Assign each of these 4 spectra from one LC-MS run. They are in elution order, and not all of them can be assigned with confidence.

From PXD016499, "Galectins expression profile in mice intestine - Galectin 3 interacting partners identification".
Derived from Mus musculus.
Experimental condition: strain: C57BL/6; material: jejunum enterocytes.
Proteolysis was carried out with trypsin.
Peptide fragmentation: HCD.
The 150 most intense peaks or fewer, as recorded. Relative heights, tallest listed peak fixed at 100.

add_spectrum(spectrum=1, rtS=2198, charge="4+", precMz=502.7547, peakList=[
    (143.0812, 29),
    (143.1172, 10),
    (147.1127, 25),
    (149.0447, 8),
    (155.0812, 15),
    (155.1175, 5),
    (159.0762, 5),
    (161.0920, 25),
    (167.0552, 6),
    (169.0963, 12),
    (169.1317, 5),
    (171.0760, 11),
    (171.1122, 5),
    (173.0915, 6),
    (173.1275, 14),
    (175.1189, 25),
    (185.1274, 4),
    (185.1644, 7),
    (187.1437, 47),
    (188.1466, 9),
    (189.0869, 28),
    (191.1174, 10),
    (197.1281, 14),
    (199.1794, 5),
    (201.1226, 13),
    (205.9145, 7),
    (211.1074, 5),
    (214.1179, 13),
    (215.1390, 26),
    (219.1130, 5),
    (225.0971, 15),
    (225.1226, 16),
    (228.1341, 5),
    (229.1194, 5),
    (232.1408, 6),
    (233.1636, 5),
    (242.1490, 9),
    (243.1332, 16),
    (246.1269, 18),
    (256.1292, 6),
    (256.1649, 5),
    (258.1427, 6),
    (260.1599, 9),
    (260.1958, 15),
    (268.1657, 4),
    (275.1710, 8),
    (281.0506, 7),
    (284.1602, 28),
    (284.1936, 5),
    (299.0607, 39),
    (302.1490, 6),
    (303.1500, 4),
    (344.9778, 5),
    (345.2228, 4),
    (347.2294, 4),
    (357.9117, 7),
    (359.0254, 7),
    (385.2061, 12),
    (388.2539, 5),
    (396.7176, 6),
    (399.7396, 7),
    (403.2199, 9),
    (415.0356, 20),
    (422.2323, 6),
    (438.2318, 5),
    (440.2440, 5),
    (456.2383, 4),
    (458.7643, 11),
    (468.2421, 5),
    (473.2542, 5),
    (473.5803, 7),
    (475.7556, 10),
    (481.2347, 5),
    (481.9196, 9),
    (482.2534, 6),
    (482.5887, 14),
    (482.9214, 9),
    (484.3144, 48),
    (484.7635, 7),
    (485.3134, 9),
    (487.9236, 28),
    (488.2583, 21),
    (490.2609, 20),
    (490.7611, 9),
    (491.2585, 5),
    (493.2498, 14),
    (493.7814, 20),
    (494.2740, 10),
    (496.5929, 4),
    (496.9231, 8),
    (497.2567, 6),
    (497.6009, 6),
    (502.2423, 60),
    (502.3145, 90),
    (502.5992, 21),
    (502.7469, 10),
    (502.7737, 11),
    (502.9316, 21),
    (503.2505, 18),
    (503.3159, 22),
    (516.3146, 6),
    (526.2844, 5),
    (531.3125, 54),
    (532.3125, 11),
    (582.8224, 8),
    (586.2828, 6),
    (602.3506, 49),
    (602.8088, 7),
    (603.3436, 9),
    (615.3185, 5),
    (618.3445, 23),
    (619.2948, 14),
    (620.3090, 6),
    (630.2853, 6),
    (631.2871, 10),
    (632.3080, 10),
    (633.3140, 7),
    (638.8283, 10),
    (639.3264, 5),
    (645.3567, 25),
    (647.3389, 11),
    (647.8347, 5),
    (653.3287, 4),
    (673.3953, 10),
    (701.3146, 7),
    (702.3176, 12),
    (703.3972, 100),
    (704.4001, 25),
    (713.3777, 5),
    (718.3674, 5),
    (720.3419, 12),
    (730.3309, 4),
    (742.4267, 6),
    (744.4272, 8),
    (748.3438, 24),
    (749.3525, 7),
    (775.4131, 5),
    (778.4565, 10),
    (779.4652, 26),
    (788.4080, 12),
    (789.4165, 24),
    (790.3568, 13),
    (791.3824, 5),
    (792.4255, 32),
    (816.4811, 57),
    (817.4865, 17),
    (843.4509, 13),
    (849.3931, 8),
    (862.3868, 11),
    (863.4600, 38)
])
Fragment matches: no assignments
Interpretation: no peptide assigned

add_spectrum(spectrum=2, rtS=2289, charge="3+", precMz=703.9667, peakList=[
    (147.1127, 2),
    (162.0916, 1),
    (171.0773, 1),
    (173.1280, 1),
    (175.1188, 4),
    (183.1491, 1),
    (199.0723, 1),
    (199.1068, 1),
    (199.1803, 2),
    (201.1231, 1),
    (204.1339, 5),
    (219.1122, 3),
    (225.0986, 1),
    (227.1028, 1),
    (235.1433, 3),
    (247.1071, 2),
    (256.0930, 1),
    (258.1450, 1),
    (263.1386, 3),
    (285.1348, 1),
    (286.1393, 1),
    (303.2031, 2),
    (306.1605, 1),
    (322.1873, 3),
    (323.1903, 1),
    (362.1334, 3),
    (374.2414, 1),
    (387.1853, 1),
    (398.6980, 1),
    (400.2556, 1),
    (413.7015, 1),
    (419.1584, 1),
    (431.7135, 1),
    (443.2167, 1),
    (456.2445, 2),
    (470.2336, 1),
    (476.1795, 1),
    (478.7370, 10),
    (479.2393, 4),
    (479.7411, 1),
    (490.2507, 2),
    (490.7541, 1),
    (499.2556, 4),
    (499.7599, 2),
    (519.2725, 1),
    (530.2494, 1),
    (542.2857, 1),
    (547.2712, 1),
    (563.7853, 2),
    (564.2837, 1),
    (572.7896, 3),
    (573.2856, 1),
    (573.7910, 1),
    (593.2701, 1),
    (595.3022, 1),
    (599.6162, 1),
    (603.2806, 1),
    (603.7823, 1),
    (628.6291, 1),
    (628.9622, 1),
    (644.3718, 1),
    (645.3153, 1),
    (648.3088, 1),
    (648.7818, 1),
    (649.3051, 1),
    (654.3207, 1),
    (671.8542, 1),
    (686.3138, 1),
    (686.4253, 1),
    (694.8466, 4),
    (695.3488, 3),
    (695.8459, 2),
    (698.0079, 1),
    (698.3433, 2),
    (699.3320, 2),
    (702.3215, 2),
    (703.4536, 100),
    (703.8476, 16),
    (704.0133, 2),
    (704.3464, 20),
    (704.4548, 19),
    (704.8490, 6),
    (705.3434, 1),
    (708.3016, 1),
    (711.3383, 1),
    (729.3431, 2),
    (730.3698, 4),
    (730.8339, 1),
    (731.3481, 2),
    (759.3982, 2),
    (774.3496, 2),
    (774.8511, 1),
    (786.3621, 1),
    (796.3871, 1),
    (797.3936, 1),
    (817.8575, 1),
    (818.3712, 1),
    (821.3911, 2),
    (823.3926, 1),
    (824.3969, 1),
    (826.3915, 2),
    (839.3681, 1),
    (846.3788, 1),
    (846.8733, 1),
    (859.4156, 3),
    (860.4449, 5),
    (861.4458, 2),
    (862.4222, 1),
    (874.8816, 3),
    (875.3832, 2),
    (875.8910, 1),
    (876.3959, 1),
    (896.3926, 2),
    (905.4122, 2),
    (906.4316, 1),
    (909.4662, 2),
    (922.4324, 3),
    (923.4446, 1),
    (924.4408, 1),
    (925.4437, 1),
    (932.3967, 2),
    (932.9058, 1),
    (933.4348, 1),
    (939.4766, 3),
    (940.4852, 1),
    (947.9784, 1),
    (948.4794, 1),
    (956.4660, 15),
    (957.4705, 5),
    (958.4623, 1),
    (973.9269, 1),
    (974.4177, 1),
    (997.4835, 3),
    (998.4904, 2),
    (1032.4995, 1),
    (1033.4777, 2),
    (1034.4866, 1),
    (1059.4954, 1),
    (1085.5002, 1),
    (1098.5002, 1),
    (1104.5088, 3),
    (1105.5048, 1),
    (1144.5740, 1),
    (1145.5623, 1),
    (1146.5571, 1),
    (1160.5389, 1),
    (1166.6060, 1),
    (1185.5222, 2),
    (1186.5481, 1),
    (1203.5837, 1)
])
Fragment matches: 175.12 is y1 +R, 306.16 is y2 +M, 443.22 is y3 +H, 542.29 is y4 +V, 702.32 is y5 +C[Carbamidomethyl], 839.37 is y6 +H, 896.39 is y7 +G, 1098.50 is y9 +TT, 1185.52 is y10 +S, 593.27 is y10++, 730.83 is y12++ +FQ, 774.35 is y13++ +S, 817.86 is y14++ +S, 846.38 is y15++ +G, 874.88 is y16++ +G, 932.40 is y17++ +D, 247.11 is b2 +[Delta:H(2)C(2)]-YG, 362.13 is b3 +D, 419.16 is b4 +G, 476.18 is b5 +G, 263.14 is y4-NH3++, 648.78 is y11-NH3++, 162.09 is a1, 219.11 is a2, 774.85 is y13++ isotope, 846.87 is y15++ isotope, 875.38 is y16++ isotope, 875.89 is y16++ 2nd isotope, 876.40 is y16++ 3rd isotope, 932.91 is y17++ isotope
Interpretation: [Delta:H(2)C(2)]-YGDGGSSFQSTTGHC[Carbamidomethyl]VHMR
Assignment confidence: likely, 80%
Runners-up: anything else (long shot, 20%)

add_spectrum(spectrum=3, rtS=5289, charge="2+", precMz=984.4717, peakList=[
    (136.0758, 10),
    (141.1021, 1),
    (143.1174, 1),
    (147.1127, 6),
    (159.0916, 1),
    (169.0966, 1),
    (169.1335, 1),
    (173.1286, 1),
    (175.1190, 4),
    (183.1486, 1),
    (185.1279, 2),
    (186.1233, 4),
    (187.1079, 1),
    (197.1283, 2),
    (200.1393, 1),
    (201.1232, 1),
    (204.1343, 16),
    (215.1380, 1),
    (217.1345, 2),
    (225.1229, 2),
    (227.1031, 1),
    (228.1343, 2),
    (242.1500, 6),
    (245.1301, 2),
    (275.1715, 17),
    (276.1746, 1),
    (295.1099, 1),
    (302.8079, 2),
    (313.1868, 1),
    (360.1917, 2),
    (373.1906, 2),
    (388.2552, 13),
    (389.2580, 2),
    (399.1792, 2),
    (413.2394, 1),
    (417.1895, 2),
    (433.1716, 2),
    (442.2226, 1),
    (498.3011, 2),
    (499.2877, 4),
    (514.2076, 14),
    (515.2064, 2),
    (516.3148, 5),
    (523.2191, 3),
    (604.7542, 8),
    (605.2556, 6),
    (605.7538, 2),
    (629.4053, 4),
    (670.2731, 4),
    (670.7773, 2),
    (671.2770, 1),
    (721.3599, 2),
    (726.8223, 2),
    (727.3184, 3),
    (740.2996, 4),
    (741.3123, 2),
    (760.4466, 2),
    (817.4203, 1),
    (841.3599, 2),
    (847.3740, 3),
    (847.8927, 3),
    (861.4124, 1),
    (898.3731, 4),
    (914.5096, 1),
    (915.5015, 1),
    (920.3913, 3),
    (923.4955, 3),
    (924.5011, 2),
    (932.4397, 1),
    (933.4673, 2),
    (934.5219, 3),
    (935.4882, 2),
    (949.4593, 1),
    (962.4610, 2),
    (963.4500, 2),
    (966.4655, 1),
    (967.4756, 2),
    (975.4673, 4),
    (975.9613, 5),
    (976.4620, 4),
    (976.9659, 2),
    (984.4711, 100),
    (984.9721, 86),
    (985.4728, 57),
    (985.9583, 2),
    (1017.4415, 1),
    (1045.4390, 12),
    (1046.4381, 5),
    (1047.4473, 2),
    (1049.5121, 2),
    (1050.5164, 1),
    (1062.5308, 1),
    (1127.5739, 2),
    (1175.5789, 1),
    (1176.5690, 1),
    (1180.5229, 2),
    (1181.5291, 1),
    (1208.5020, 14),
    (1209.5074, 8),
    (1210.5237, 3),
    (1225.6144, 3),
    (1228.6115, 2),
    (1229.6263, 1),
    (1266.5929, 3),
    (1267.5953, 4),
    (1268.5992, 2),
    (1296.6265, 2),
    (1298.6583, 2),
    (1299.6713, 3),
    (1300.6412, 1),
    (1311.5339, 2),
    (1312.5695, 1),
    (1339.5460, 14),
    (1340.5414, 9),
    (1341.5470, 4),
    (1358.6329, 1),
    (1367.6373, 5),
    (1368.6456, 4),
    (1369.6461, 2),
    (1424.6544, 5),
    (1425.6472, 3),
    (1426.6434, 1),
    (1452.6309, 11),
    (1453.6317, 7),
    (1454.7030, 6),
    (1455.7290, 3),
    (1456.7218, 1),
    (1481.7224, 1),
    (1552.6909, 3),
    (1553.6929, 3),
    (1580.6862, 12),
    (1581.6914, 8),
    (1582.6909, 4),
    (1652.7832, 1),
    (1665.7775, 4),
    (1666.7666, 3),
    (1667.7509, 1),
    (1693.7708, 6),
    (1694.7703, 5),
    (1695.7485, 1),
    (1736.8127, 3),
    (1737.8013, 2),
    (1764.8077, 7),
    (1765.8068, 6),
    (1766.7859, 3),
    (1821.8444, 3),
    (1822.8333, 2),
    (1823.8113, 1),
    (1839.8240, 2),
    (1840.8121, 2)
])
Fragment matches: 147.11 is y1 +K, 204.13 is y2 +G, 275.17 is y3 +A, 388.26 is y4 +L, 516.31 is y5 +Q, 629.41 is y6 +L, 760.45 is y7 +M, 923.50 is y8 +Y, 399.18 is b3 +C[Pyro-carbamidomethyl]VR, 514.21 is b4 +D, 740.30 is b6 +PE, 841.36 is b7 +T, 898.37 is b8 +G, 1045.44 is b9 +F, 523.22 is b9++, 1208.50 is b10 +Y, 604.75 is b10++, 1339.55 is b11 +M, 670.27 is b11++, 1452.63 is b12 +L, 726.82 is b12++, 1580.69 is b13 +Q, 1693.77 is b14 +L, 1764.81 is b15 +A, 1821.84 is b16 +G, 186.12 is y2-H2O, 187.11 is y2-NH3, 499.29 is y5-NH3, 1017.44 is a9, 1552.69 is a13, 1665.78 is a14, 1736.81 is a15, 975.47 is precursor-H2O++, 975.96 is precursor-NH3++, 984.47 is precursor++, 185.13 is int LA, 227.10 is int PE, 242.15 is int LQ, 245.13 is int ML, 295.11 is int YM, 313.19 is int QLA, 373.19 is int MLQ, 136.08 is Imm-Y, 276.17 is y3 isotope, 389.26 is y4 isotope, 515.21 is b4 isotope, 605.26 is b10++ isotope, 605.75 is b10++ 2nd isotope, 670.78 is b11++ isotope, 671.28 is b11++ 2nd isotope, 727.32 is b12++ isotope, 924.50 is y8 isotope, 976.46 is precursor-NH3++ isotope, 976.97 is precursor-NH3++ 2nd isotope, 984.97 is precursor++ isotope, 985.47 is precursor++ 2nd isotope, 1046.44 is b9 isotope, 1047.45 is b9 2nd isotope, 1209.51 is b10 isotope, 1340.54 is b11 isotope, 1341.55 is b11 2nd isotope, 1453.63 is b12 isotope, 1553.69 is a13 isotope, 1581.69 is b13 isotope, 1582.69 is b13 2nd isotope, 1666.77 is a14 isotope, 1694.77 is b14 isotope, 1737.80 is a15 isotope, 1765.81 is b15 isotope, 1822.83 is b16 isotope
Interpretation: C[Pyro-carbamidomethyl]VRDPETGFYMLQLAGK
Assignment confidence: likely, 70%
Runners-up: anything else (long shot, 30%)

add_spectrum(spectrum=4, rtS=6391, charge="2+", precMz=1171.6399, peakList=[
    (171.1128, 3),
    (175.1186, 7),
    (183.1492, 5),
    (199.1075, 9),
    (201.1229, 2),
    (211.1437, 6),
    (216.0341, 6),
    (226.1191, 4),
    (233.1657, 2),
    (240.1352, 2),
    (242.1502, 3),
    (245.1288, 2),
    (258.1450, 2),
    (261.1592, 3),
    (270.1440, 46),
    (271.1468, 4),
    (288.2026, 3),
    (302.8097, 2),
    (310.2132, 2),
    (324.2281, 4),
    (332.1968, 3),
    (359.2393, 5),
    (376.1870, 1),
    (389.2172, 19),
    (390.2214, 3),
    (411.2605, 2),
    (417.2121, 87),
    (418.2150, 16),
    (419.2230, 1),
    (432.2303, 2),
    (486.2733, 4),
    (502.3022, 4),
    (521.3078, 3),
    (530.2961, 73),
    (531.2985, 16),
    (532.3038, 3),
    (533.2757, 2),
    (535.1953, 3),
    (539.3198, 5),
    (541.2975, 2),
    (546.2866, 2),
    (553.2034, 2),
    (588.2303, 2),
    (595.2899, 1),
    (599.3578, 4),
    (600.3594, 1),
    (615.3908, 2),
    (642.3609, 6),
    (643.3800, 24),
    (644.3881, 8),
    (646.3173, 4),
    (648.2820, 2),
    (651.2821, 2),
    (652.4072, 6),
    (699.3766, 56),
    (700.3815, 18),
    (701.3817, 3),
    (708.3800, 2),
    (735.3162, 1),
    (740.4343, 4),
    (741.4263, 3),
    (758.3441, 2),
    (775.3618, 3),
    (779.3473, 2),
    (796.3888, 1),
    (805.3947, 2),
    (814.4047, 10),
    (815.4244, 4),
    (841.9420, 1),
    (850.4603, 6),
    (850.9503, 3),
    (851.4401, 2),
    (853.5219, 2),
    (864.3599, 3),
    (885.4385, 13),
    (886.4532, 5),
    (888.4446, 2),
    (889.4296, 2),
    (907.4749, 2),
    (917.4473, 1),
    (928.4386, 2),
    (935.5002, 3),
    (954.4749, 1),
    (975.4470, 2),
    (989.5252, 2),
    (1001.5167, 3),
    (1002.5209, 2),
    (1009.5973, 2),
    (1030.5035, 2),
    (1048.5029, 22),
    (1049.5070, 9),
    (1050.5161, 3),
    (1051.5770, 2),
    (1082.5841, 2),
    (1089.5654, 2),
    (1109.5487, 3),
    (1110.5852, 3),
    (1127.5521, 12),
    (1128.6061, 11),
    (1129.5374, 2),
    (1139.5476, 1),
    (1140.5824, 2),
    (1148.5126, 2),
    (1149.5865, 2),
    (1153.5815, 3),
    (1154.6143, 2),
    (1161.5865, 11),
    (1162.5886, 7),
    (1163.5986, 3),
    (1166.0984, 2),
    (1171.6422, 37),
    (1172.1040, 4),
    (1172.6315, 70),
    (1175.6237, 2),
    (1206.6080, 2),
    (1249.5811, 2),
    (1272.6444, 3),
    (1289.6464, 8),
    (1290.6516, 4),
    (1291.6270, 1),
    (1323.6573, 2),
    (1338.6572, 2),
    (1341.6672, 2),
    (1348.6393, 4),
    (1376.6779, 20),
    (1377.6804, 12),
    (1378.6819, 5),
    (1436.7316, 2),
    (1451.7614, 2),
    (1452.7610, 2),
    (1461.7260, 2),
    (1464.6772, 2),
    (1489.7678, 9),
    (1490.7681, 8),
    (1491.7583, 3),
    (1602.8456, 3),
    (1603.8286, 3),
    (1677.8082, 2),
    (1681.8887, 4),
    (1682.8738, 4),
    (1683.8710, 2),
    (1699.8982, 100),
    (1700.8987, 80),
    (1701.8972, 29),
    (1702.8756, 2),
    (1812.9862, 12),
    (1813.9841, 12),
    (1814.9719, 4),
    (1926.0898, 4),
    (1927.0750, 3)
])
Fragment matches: 175.12 is y1 +R, 288.20 is y2 +L, 359.24 is y3 +A, 642.36 is y6 +PGE, 699.38 is y7 +G, 814.40 is y8 +D, 885.44 is y9 +A, 1048.50 is y10 +Y, 1161.59 is y11 +I, 1289.65 is y12 +Q, 1376.68 is y13 +S, 1489.77 is y14 +L, 1602.85 is y15 +I, 1699.90 is y16 +P, 850.46 is y16++, 1812.99 is y17 +L, 199.11 is b2 +[Delta:H(2)C(2)]-TA, 270.14 is b3 +A, 417.21 is b4 +F, 530.30 is b5 +L, 643.38 is b6 +L, 740.43 is b7 +P, 853.52 is b8 +I, 796.39 is y8-H2O, 1681.89 is y16-H2O, 1682.87 is y16-NH3, 841.94 is y16-NH3++, 171.11 is a2, 242.15 is a3, 389.22 is a4, 502.30 is a5, 1171.64 is precursor++, 183.15 is int LP-CO, 201.12 is int LS, 211.14 is int LP, 233.17 is int FL-CO, 261.16 is int FL, 324.23 is int LLP, 332.20 is int AFL, 411.26 is int PILS, 539.32 is int PILSQ, 271.15 is b3 isotope, 390.22 is a4 isotope, 418.22 is b4 isotope, 531.30 is b5 isotope, 532.30 is b5 2nd isotope, 644.39 is b6 isotope, 700.38 is y7 isotope, 701.38 is y7 2nd isotope, 1049.51 is y10 isotope, 1050.52 is y10 2nd isotope, 1162.59 is y11 isotope, 1163.60 is y11 2nd isotope, 1290.65 is y12 isotope, 1377.68 is y13 isotope, 1378.68 is y13 2nd isotope, 1490.77 is y14 isotope, 1683.87 is y16-NH3 isotope, 1700.90 is y16 isotope, 1701.90 is y16 2nd isotope, 1813.98 is y17 isotope
Interpretation: [Delta:H(2)C(2)]-TAAFLLPILSQIYADGPGEALR
Assignment confidence: very likely, 90%
Calculated mass: 2341.2682 Da
Protein match: ATP-dependent RNA helicase DDX3X (Ddx3x, Q62167)